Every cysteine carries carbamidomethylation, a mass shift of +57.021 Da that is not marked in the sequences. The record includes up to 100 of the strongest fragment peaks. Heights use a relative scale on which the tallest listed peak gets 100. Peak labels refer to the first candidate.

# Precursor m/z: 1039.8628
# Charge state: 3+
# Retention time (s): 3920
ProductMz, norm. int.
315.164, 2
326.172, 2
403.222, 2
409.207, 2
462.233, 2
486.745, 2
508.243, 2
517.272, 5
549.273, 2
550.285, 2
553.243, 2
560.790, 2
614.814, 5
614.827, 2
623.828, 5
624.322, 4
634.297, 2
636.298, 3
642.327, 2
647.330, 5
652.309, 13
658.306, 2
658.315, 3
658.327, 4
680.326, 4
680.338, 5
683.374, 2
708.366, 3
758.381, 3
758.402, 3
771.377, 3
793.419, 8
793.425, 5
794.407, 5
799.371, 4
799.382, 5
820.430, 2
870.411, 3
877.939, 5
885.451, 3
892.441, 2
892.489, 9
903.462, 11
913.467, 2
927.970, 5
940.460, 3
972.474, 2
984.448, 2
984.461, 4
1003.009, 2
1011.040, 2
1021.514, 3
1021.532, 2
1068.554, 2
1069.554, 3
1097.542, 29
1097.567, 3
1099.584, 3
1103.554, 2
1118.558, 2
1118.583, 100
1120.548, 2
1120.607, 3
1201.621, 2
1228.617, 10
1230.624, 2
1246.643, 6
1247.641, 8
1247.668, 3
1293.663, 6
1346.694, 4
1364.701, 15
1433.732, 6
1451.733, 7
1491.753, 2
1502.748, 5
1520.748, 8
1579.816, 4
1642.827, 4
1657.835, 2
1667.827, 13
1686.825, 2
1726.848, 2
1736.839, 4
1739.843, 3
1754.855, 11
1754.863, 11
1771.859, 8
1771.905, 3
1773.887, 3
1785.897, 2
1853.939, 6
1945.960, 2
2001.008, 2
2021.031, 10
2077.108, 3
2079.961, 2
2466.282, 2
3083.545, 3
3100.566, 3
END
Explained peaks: y6 = 517.272, y7 = 680.338, y8 = 793.419, y9 = 892.489, y10 = 1021.532, y11 = 1118.583, y12 = 1246.643, y12++ = 623.828, y15 = 1579.816, y20 = 2021.031, y24 = 2466.282, b6 = 553.243, b7 = 652.309, b8 = 799.382, b9 = 870.411, b10 = 984.461, b11 = 1097.542, b13 = 1293.663, b14 = 1364.701, b15 = 1451.733, y12-H2O++ = 614.814, y14-NH3++ = 708.366, y17-NH3 = 1736.839, b7-H2O = 634.297, b14-H2O = 1346.694, b15-H2O = 1433.732, b16-H2O = 1520.748, b17-H2O = 1667.827, b18-H2O = 1754.855, b19-H2O = 1853.939, a8 = 771.377, a11 = 1069.554, int PEV = 326.172, int FSVQ = 462.233, y12 13C = 1247.641
Potential peptides: {"AGFYGGVFANIPVASSFSVQPEVLYNGAGAK": "very high, 99%"}
Modified residues: none
Calculated mass: 3116.5607 Da
Intensity explained: 61%
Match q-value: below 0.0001

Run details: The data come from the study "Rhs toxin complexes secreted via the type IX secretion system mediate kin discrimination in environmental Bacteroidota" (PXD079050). The analysed material came from Chryseobacterium nematophagum. Recorded for this sample: material: culture supernatant (secreted proteins); genotype: wild type; time: overnight culture; extract: TCA precipitation. enzyme=trypsin. MS instrument: timsTOF HT.